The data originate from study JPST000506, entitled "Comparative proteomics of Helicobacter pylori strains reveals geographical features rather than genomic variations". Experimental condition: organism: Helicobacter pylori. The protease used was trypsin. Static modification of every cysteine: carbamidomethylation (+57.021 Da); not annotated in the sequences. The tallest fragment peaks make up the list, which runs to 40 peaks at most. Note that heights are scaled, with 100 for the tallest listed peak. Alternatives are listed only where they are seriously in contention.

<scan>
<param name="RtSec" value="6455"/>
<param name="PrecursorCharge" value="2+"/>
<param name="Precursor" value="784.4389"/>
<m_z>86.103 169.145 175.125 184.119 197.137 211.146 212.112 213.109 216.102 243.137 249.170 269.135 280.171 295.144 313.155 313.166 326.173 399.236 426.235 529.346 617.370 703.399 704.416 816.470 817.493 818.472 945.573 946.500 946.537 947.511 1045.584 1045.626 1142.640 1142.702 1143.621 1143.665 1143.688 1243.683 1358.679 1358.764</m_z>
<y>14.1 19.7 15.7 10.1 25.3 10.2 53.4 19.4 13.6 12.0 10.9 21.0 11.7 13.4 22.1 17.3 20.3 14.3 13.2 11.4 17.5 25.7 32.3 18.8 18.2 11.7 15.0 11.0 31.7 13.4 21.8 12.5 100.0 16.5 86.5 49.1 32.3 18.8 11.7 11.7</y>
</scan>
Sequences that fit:
- LPNTPVELSSIQ[+0.9840]LR, likely
Precursor neutral mass: 1566.863 Da
Labelled peaks:
175.125	y_1
211.146	b_2
295.144	internal-PNT-H2O
313.155	internal-PNT
326.173	internal-PVE
399.236	y_3-H2O
426.235	b_4
617.370	y_5
704.416	y_6
817.493	y_7
946.537	y_8
1045.584	y_9
1142.640	y_10
1243.683	y_11